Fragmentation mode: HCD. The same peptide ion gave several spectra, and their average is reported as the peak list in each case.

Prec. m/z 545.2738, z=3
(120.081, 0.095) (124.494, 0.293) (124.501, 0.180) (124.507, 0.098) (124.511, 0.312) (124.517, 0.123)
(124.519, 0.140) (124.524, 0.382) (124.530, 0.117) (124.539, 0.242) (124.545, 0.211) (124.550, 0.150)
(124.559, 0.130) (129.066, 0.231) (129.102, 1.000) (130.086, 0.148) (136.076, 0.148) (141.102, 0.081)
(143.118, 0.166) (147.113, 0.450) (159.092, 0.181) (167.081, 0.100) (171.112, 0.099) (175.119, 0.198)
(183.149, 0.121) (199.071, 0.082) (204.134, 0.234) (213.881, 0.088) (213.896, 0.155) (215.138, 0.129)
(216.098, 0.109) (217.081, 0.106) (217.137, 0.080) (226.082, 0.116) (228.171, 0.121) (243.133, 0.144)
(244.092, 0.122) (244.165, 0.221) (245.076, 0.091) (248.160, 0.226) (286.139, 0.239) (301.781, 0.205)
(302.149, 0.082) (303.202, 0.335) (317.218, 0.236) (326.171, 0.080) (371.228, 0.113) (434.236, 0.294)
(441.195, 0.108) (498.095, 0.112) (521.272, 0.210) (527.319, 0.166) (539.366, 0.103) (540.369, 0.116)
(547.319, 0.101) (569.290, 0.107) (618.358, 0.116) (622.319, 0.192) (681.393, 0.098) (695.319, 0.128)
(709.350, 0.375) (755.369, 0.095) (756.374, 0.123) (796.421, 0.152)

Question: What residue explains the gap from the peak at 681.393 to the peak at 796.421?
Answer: The gap comes to 115.028. The residue that fits is aspartate (D), residue mass 115.027.

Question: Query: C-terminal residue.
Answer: Lysine (K)

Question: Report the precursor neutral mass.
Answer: 1632.800 Da [(m/z − 1.00728) × 3].

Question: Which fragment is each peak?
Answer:
y1 +K	147.11
y2 +T	248.16
y3 +W	434.24
y4 +S	521.27
y5 +T	622.32
y6 +S	709.35
b2 +GA	129.07
b7	681.39
b8 +D	796.42
y1-18	129.10
y1-17	130.09
PLD internal	326.17
PLDD internal	441.20
Imm-W	159.09

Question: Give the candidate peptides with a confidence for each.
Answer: GAVKPLDDESTSWTK
Estimated confidence: 99%